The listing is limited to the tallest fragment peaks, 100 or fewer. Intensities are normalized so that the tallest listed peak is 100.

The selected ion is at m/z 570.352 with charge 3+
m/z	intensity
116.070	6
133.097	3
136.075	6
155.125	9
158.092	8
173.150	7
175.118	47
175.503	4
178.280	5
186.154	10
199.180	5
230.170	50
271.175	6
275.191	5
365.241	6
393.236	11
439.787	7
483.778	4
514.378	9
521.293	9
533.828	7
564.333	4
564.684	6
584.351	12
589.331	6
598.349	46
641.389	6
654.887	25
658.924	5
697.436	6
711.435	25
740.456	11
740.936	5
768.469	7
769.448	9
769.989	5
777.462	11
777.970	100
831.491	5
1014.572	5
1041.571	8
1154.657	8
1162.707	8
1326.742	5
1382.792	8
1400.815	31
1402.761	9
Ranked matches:
#1 (tmt)-YQK(tmt)STELLIR (near certain, 99%)
PTMs: a TMT 6/10/11-plex tag on the N-terminus and a TMT 6/10/11-plex tag on K3 | Elemental formula: C72[13C]8H135N17[15N]2O21 | Theoretical neutral mass: 1708.0289 Da | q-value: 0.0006 | Measured neutral mass: 1708.034 Da | Order not fixed by the main ion series: S4-T5
Interpreted peaks:
* 136.075 = immonium Y
* 158.092 = y1-NH3
* 175.118 = y1
* 230.170 = whole tag
* 271.175 = y2-NH3
* 365.241 = a1
* 393.236 = b1
* 439.787 = b3++
* 514.378 = y4
* 521.293 = b2
* 533.828 = b5++
* 564.684 = precursor-NH3+++
* 589.331 = b6-H2O++
* 598.349 = b6++
* 654.887 = b7++
* 658.924 = y9++
* 711.435 = b8++
* 831.491 = y7

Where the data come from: Organisms in this study: Homo sapiens and Rattus norvegicus. Protein cleavage by Arg-C. Data were collected with HCD fragmentation on Orbitrap Fusion Lumos.